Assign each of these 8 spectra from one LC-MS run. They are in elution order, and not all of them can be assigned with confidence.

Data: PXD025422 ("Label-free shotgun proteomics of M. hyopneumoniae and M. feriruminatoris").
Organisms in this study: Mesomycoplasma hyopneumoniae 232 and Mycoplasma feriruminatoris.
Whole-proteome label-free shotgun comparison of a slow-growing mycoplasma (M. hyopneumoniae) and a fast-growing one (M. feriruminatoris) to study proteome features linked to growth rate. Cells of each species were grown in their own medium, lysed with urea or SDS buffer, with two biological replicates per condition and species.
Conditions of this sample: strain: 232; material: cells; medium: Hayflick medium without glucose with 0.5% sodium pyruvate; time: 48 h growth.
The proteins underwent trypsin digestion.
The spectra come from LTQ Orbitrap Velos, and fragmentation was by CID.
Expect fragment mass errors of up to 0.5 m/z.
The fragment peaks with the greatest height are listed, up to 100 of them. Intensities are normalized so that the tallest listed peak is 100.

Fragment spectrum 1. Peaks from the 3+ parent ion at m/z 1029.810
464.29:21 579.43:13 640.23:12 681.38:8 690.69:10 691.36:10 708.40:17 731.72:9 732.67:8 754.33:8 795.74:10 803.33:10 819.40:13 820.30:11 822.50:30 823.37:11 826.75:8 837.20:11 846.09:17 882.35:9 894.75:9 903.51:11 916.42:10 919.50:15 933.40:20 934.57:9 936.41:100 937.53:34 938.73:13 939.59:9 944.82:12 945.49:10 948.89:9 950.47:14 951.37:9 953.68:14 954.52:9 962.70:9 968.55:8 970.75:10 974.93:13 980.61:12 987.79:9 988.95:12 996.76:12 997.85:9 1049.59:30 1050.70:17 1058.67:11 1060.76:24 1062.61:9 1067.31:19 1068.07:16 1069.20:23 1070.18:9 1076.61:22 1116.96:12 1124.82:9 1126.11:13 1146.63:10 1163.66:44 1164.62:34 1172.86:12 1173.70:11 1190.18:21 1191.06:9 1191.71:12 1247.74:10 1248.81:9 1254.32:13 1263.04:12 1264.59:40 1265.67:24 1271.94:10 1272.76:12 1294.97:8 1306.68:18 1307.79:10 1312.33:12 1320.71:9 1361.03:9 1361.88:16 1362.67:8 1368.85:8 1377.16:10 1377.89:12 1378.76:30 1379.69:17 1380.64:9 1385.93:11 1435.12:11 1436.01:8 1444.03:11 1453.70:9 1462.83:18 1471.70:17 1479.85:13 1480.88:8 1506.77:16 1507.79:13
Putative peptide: NSDNNYEIKLDEATTNTN(deam)LNNEDFGLK
Estimated confidence: 50%
Alternatives: NSDNNYEIKLDEATTN(deam)TNLNNEDFGLK (prob. 25%)
Ions assigned for the first candidate: 464.29 = y4, 579.43 = y5, 691.36 = y6-NH3 or b6-NH3, 708.40 = y6, 822.50 = y7, 823.37 = y7 isotope, 919.50 = y8-NH3, 933.40 = b8-NH3, 934.57 = b8-NH3 isotope, 936.41 = y8, 937.53 = y8 isotope, 948.89 = y17++, 950.47 = b8, 951.37 = b8 isotope, 962.70 = b17++, 1049.59 = y9, 1050.70 = y9 isotope, 1076.61 = b19++, 1126.11 = y20++, 1146.63 = y10-H2O, 1163.66 = a10, 1164.62 = y10, 1191.71 = b10, 1265.67 = y11, 1306.68 = b11, 1307.79 = b11 isotope, 1379.69 = y12, 1380.64 = y12 isotope, 1506.77 = b13, 1507.79 = b13 isotope

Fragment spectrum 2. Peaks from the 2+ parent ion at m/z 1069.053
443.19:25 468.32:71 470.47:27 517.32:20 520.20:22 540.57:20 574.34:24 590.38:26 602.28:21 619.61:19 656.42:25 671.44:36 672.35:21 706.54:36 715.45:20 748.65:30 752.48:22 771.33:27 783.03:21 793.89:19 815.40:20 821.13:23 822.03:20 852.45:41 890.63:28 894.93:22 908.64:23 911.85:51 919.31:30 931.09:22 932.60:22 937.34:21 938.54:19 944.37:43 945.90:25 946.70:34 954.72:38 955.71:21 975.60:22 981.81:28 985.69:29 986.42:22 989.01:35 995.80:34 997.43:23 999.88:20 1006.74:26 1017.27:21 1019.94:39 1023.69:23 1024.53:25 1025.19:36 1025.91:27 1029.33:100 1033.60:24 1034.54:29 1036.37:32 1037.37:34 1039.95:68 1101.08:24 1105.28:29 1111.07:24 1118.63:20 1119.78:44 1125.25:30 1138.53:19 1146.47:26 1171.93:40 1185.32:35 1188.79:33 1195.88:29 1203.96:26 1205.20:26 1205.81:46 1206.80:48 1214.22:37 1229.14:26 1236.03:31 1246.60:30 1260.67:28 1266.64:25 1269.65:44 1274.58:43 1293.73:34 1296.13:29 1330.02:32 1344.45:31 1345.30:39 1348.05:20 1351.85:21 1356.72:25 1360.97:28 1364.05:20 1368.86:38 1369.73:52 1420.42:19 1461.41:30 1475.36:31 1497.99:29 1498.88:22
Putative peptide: LNSPNLEYSLDAASASLDKK isolated at M+1
Estimated confidence: 98%
Alternatives: n/a
PTMs: none
Share of listed intensity explained: 8%
Protein: Protein p97 cilium adhesin (P97, Q601L9)
Residues: 399-418
Ions assigned: 590.38 = y5, 890.63 = y9, 911.85 = y17++, 1118.63 = y11, 1205.81 = y12, 1246.60 = b11, 1368.86 = y13

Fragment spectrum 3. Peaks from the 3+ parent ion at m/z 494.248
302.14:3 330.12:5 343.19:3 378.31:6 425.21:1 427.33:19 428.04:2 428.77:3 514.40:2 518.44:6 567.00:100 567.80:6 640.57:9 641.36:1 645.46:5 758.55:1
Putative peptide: EAFPADIFFAHSK isolated at M+1
Estimated confidence: 90%
Alternatives: n/a
PTMs: none
Share of listed intensity explained: 84%
Ions assigned: 330.12 = b3-H2O, 378.31 = y10+++, 427.33 = y11+++ or b4-H2O, 518.44 = y9++, 567.00 = y10++, 640.57 = y11++

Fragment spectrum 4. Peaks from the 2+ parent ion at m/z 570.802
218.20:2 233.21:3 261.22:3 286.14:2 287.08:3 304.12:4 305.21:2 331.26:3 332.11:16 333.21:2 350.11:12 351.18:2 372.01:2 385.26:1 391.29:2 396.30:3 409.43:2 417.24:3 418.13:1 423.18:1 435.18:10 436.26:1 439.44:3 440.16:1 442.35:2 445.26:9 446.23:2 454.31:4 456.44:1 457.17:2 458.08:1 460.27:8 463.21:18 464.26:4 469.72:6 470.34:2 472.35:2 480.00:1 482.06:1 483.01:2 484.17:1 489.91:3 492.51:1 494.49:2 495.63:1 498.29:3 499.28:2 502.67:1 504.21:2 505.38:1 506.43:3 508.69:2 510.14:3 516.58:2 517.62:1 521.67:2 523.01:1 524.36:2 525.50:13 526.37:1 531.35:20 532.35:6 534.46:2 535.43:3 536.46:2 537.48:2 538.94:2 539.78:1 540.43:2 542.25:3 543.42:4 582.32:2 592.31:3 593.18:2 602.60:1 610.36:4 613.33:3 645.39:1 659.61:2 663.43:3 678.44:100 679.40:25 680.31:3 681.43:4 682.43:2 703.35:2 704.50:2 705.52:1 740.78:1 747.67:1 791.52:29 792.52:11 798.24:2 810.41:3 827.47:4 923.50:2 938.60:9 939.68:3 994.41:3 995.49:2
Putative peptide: N(deam)SFIFAEIAK
Estimated confidence: 98%
Alternatives: n/a
PTMs: deamidation on N1
Share of listed intensity explained: 66%
Protein: Trigger factor (tig, Q601G9)
Residues: 360-369
Ions assigned: 218.20 = y2, 331.26 = y3, 332.11 = b3-H2O, 350.11 = b3, 351.18 = b3 isotope, 396.30 = y7++, 435.18 = a4, 445.26 = b4-H2O, 460.27 = y4, 463.21 = b4, 464.26 = b4 isotope, 531.35 = y5, 532.35 = y5 isotope, 582.32 = a5, 592.31 = b5-H2O, 610.36 = b5, 663.43 = b6-H2O, 678.44 = y6, 679.40 = y6 isotope, 681.43 = b6, 682.43 = b6 isotope, 791.52 = y7, 792.52 = y7 isotope, 810.41 = b7, 923.50 = b8, 938.60 = y8, 939.68 = y8 isotope

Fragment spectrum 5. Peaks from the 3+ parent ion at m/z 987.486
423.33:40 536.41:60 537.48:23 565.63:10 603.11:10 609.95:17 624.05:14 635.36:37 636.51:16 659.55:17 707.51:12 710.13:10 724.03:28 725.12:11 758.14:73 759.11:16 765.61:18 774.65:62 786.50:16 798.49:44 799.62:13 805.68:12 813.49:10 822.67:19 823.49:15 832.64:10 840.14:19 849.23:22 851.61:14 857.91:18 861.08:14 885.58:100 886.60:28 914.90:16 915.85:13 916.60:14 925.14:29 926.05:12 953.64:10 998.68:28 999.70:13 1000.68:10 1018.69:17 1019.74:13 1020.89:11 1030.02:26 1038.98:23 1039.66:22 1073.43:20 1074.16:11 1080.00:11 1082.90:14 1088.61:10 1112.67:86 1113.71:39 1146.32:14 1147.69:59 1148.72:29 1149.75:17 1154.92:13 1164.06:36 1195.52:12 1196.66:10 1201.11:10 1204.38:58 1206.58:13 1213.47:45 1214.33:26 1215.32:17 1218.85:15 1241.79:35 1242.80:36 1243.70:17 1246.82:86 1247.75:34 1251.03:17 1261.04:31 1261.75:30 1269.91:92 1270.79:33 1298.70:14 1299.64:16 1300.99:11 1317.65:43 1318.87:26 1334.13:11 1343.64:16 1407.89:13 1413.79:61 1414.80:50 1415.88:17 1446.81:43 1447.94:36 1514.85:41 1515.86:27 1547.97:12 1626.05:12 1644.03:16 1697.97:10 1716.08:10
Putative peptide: ISFLANKDEEVAETN(deam)GENLSYVIFEK
Estimated confidence: 90%
Alternatives: ISFLANKDEEVAETNGEN(deam)LSYVIFEK (prob. 5%)
PTMs: deamidation on N15
Share of listed intensity explained: 65%
Protein: Alanine--tRNA ligase (alaS, Q601M2)
Residues: 468-493
Ions assigned for the first candidate: 423.33 = y3, 536.41 = y4, 537.48 = y4 isotope, 624.05 = b11++, 635.36 = y5, 636.51 = y5 isotope, 659.55 = b12++, 707.51 = y12++, 724.03 = b13++, 758.14 = y13++, 765.61 = b14-H2O++, 774.65 = b14++, 798.49 = y6, 799.62 = y6 isotope, 822.67 = y14++, 851.61 = b16-H2O++, 857.91 = y15++, 885.58 = y7, 886.60 = y7 isotope, 925.14 = b17++, 998.68 = y8, 999.70 = y8 isotope, 1018.69 = b9, 1019.74 = b9 isotope, 1112.67 = y9, 1113.71 = y9 isotope, 1147.69 = b10, 1148.72 = b10 isotope, 1204.38 = b22-H2O++, 1213.47 = b22++, 1241.79 = y10, 1246.82 = b11, 1247.75 = b11 isotope, 1251.03 = y22++, 1269.91 = b23++, 1298.70 = y11, 1317.65 = b12, 1407.89 = b25++, 1413.79 = y12, 1414.80 = y12 isotope, 1446.81 = b13, 1447.94 = b13 isotope, 1514.85 = y13, 1515.86 = y13 isotope, 1547.97 = b14

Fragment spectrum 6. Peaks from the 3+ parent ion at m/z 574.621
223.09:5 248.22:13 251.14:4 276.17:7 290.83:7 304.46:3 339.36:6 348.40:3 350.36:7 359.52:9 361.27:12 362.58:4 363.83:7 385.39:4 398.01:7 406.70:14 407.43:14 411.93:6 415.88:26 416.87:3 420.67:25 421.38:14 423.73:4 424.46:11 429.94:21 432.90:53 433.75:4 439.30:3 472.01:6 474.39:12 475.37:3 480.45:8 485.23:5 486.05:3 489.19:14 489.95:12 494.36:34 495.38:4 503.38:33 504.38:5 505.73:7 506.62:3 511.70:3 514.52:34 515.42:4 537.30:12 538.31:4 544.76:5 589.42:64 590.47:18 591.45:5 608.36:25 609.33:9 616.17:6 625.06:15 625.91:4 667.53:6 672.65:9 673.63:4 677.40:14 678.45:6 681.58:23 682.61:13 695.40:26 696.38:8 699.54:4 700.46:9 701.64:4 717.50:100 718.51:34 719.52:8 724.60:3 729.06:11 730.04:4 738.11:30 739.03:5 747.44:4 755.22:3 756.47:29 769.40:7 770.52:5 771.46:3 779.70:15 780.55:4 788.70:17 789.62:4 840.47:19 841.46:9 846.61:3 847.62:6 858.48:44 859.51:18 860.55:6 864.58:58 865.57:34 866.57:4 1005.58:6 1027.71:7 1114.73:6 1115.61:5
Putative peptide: N(deam)GHQVASYFQDLLTK
Estimated confidence: 85%
Alternatives: NGHQ(deam)VASYFQDLLTK (prob. 10%)
PTMs: deamidation on N1
Share of listed intensity explained: 66%
Protein: Protein p97 cilium adhesin (P97, Q601L9)
Residues: 598-612
Ions assigned for the first candidate: 248.22 = y2, 348.40 = b7++, 359.52 = y6++, 361.27 = y3, 429.94 = b8++, 432.90 = y7++, 474.39 = y4, 475.37 = y4 isotope, 494.36 = b9-H2O++, 503.38 = b9++, 514.52 = y8++, 537.30 = b5, 538.31 = b5 isotope, 589.42 = y5, 590.47 = y5 isotope, 608.36 = b6, 609.33 = b6 isotope, 625.06 = b11++, 677.40 = b7-H2O, 678.45 = b7-H2O isotope, 681.58 = b12++, 695.40 = b7, 696.38 = b7 isotope, 700.46 = y6-NH3, 701.64 = y6-NH3 isotope, 717.50 = y6, 718.51 = y6 isotope, 729.06 = b13-H2O++, 738.11 = b13++, 788.70 = b14++, 840.47 = b8-H2O, 841.46 = b8-H2O isotope, 858.48 = b8, 859.51 = b8 isotope, 864.58 = y7, 865.57 = y7 isotope, 1005.58 = b9, 1027.71 = y8, 1114.73 = y9

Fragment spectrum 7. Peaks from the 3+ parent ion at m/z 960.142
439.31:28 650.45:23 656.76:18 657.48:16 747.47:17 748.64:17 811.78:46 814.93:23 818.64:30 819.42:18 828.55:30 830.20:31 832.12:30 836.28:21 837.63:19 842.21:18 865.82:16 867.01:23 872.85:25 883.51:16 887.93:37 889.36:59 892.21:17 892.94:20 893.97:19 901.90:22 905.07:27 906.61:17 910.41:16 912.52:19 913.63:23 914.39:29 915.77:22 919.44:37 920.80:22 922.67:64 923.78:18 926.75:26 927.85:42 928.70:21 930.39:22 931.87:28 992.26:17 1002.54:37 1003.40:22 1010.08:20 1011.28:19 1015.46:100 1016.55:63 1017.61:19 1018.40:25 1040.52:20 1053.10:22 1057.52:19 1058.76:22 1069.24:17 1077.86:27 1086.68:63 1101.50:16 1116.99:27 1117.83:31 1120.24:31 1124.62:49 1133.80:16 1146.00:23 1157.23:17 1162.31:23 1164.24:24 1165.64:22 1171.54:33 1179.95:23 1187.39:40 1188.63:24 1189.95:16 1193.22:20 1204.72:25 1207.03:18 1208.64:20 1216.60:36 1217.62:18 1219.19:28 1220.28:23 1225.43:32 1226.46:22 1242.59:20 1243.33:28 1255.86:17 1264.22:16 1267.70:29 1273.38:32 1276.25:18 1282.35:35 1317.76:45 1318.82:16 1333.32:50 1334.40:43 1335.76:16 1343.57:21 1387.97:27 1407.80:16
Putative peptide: NSLLSEVNYLALGDSLTAGFNEETYR isolated at M+2
Estimated confidence: 98%
Alternatives: n/a
PTMs: none
Share of listed intensity explained: 22%
Protein: Surface lipoprotein (p65, Q5ZZN0)
Residues: 34-59
Ions assigned: 439.31 = y3, 922.67 = b18-H2O++, 931.87 = b18++, 1002.54 = b9-H2O, 1003.40 = b9-H2O isotope, 1015.46 = y8, 1016.55 = y8 isotope, 1086.68 = y9, 1116.99 = y20++, 1187.39 = y10, 1204.72 = b11, 1225.43 = y22++, 1317.76 = b12, 1318.82 = b12 isotope

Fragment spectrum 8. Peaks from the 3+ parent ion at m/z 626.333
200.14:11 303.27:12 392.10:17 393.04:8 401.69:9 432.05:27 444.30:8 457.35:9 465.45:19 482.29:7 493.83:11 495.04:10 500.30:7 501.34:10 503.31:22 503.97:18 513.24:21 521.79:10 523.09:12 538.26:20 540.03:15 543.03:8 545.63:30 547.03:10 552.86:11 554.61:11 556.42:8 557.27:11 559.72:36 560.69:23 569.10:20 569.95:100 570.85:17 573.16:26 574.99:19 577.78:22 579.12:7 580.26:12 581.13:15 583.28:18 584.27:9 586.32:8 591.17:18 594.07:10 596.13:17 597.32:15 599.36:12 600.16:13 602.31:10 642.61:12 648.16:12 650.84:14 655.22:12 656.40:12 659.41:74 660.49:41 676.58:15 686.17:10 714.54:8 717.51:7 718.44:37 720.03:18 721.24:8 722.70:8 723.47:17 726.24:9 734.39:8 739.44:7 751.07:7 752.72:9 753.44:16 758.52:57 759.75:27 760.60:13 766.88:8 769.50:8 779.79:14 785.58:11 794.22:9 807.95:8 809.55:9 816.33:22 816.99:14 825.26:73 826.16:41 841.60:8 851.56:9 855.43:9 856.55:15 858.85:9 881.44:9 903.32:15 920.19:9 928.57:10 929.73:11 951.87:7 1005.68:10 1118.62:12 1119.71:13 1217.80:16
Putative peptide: NIYDVITEGLVNLEQR isolated at M+1
Estimated confidence: 98%
Alternatives: n/a
PTMs: none
Share of listed intensity explained: 27%
Ions assigned: 200.14 = a2, 303.27 = y2, 503.31 = b9++, 559.72 = b10++, 659.41 = y5, 660.49 = y5 isotope, 686.17 = y12++, 718.44 = b6, 758.52 = y6, 825.26 = y14++, 851.56 = b15++, 881.44 = y15++, 928.57 = y8, 1005.68 = b9, 1118.62 = b10, 1217.80 = b11